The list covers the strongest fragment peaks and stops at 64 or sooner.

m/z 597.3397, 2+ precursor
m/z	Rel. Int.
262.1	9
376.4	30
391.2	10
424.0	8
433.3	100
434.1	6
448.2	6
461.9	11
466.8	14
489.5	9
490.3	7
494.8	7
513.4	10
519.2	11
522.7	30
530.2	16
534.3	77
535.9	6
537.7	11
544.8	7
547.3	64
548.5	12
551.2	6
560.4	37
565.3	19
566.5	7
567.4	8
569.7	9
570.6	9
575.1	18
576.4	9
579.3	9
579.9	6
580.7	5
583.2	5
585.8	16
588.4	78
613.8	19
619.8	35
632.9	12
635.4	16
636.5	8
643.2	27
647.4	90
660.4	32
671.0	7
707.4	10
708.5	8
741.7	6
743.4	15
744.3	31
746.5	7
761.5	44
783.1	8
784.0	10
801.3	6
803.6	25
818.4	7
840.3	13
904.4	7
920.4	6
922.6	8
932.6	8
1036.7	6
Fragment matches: 376.4 (y1 +K(tmt)), 433.3 (y2 +G), 534.3 (y3 +T), 647.4 (y4 +L), 746.5 (y5 +V), 803.6 (y6 +G), 932.6 (y7 +E), 466.8 (y7++), 262.1 (b2 +NF), 391.2 (b3 +E), 448.2 (b4 +G), 547.3 (b5 +V), 660.4 (b6 +L), 761.5 (b7 +T), 818.4 (b8 +G), 530.2 (b5-NH3), 743.4 (b7-H2O), 801.3 (b8-NH3), 588.4 (parent-H2O++), 434.1 (y2 M+1), 548.5 (b5 M+1)
Possible sequences:
1) NFEGVLTGK(tmt) (confidence 99%)
Mods: a TMT 6/10/11-plex tag on K9
Formula: C51[13C]4H89N12[15N]O16
Monoisotopic mass: 1192.6655 Da
Intensity explained: 56%
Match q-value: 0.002
Stretches of unproven order: N1-F2

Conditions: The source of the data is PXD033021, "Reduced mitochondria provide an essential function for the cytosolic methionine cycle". Biological source: Paratrimastix pyriformis. Recorded for this sample: material: cells; tmt channels: differential centrifugation subcellular fractions (LOPIT). The enzyme used for digestion was trypsin. Peptides were fragmented with CID and the spectra were recorded on Orbitrap Fusion. Expect fragment mass errors of up to 0.5 m/z.